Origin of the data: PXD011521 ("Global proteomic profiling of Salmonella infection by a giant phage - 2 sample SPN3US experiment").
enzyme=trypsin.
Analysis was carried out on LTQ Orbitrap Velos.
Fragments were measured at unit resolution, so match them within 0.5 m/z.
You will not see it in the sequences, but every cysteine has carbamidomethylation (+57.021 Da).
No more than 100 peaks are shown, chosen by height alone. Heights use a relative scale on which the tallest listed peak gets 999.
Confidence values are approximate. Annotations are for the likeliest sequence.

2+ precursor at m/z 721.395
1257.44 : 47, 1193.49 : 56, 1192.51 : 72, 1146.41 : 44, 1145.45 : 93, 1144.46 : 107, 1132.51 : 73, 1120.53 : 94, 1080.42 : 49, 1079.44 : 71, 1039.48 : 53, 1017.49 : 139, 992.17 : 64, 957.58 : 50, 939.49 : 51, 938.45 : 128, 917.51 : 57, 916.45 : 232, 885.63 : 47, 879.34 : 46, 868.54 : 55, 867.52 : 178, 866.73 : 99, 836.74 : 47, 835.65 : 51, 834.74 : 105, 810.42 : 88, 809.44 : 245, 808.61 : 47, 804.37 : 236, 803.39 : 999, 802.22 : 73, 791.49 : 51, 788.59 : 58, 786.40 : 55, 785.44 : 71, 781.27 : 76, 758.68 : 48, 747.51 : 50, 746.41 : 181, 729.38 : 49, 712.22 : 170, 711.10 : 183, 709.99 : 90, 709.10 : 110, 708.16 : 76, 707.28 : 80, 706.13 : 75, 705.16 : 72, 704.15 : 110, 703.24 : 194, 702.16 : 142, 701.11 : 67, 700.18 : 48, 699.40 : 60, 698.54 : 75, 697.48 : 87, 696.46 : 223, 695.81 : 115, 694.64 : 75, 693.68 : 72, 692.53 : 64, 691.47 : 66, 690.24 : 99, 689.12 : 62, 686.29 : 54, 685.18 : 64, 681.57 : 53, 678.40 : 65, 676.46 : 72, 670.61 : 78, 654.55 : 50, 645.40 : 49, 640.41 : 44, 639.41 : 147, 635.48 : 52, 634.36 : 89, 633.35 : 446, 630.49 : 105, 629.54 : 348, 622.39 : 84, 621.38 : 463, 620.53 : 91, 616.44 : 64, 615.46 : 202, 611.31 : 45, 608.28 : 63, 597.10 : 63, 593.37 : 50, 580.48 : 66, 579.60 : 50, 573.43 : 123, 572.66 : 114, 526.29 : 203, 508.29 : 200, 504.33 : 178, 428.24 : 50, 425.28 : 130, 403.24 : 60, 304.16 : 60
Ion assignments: 304.16 (y2 +ER); 403.24 (y3 +V); 504.33 (y4 +T); 633.35 (y5 +E); 746.41 (y6 +I); 803.39 (y7 +G); 916.45 (y8 +L); 1017.49 (y9 +T); 1132.51 (y10 +D); 425.28 (b4); 526.29 (b5 +T); 639.41 (b6 +L); 696.46 (b7 +G); 809.44 (b8 +I); 938.45 (b9 +E); 1039.48 (b10 +T); 729.38 (y6-NH3); 785.44 (y7-H2O); 508.29 (b5-H2O); 621.38 (b6-H2O); 678.40 (b7-H2O); 791.49 (b8-H2O); 1120.53 (b11-H2O); 622.39 (b6-H2O M+1); 634.36 (y5 M+1); 640.41 (b6 M+1); 697.48 (b7 M+1); 747.51 (y6 M+1); 804.37 (y7 M+1); 810.42 (b8 M+1); 917.51 (y8 M+1); 939.49 (b9 M+1)
Suggested sequence: (+26)-LGLDTLGIETVER
Assignment confidence: strong, 85%
Not ruled out: other - very weak, 15%
Modifications: an acetaldehyde adduct on the N-terminus | Share of listed intensity explained: 48% | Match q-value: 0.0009 | Precursor neutral mass: 1440.775 Da